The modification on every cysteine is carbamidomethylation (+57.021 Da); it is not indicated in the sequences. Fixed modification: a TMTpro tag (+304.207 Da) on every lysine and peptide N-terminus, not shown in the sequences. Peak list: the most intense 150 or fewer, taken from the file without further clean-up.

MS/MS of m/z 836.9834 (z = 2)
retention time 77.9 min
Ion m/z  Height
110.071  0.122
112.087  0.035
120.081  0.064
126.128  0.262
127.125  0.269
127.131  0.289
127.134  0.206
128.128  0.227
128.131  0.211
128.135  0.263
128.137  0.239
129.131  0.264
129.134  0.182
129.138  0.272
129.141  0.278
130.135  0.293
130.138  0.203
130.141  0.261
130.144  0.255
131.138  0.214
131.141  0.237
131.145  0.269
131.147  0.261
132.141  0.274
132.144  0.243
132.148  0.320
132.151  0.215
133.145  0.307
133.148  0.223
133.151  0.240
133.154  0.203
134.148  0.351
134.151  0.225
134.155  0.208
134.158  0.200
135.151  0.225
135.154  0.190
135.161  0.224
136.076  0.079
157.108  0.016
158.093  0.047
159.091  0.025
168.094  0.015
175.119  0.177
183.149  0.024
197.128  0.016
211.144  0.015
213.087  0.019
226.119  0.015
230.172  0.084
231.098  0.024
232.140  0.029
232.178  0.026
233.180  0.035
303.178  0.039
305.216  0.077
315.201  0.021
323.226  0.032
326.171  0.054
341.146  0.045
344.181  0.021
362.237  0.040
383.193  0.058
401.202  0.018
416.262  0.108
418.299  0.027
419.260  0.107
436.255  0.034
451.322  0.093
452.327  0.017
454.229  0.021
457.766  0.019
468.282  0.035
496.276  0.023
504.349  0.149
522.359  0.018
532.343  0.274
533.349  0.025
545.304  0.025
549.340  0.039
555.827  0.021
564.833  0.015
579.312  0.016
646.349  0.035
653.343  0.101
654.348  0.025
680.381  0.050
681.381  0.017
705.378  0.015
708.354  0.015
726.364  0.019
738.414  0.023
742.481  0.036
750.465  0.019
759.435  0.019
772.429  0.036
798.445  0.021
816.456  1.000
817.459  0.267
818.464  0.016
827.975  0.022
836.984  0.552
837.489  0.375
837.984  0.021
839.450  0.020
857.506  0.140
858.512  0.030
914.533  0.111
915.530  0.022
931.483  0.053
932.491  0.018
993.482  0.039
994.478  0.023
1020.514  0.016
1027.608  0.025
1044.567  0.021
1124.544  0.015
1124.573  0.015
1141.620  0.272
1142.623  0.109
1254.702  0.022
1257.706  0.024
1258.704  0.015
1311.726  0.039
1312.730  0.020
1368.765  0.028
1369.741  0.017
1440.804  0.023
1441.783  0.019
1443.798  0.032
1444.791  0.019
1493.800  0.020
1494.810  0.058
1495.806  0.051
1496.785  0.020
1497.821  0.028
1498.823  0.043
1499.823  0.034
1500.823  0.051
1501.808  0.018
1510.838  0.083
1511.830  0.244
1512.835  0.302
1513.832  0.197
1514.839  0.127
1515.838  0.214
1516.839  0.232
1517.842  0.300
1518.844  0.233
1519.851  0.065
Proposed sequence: GGLPLDGITELAGR
Certainty: 0.99
Other possibilities: none close
Chemical formula: C67[13C]7H126N18[15N]2O23; Calculated monoisotopic mass: 1671.9480 Da; Precursor error: +2.5 ppm; Explained intensity: 78%; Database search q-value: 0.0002; Observed mass: 1671.952 Da
Annotated peaks:
- 175.12: y1
- 232.14: y2
- 303.18: y3
- 416.26: y4
- 545.30: y5
- 646.35: y6
- 759.44: y7
- 816.46: y8
- 931.48: y9
- 1044.57: y10
- 1141.62: y11
- 1254.70: y12
- 1311.73: y13
- 362.24: b1
- 419.26: b2
- 532.34: b3
- 742.48: b5
- 857.51: b6
- 914.53: b7
- 1027.61: b8
- 1257.71: b10
- 157.11: y1-H2O
- 158.09: y1-NH3
- 798.45: y8-H2O
- 504.35: a3
- 827.98: prec-H2O++
- 836.98: prec++
- 183.15: int(LP-CO)
- 211.14: int(LP)
- 213.09: int(TE-H2O)
- 231.10: int(TE)
- 326.17: int(PLD)
- 344.18: int(ITE)
- 383.19: int(PLDG)
- 401.20: int(GITE)
- 496.28: int(PLDGI)
- 112.09: Imm-R-NH3
- 305.22: tag ion
- 126.13: tag reporter
- 127.13: tag reporter
- 127.13: tag reporter
- 127.13: tag reporter
- 128.13: tag reporter
- 128.13: tag reporter
- 128.14: tag reporter
- 128.14: tag reporter
- 129.13: tag reporter
- 129.13: tag reporter
- 129.14: tag reporter
- 129.14: tag reporter
- 130.14: tag reporter
- 130.14: tag reporter
- 130.14: tag reporter
- 130.14: tag reporter
- 131.14: tag reporter
- 131.14: tag reporter
- 131.15: tag reporter
- 131.15: tag reporter
- 132.14: tag reporter
- 132.14: tag reporter
- 132.15: tag reporter
- 132.15: tag reporter
- 133.15: tag reporter
- 133.15: tag reporter
- 133.15: tag reporter
- 133.15: tag reporter
- 134.15: tag reporter
- 134.15: tag reporter
- 134.16: tag reporter
- 134.16: tag reporter
- 135.15: tag reporter
- 135.15: tag reporter
- 135.16: tag reporter
- 533.35: b3 isotope
- 817.46: y8 isotope
- 818.46: y8 2nd isotope
- 837.49: prec++ isotope
- 837.98: prec++ 2nd isotope
- 858.51: b6 isotope
- 915.53: b7 isotope
- 932.49: y9 isotope
- 1142.62: y11 isotope
- 1258.70: b10 isotope
- 1312.73: y13 isotope

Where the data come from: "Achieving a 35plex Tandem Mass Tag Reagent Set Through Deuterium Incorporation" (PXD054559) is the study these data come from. The material is from Homo sapiens. Conditions of this sample: material: cells. The digest was prepared with trypsin. Acquired with HCD fragmentation.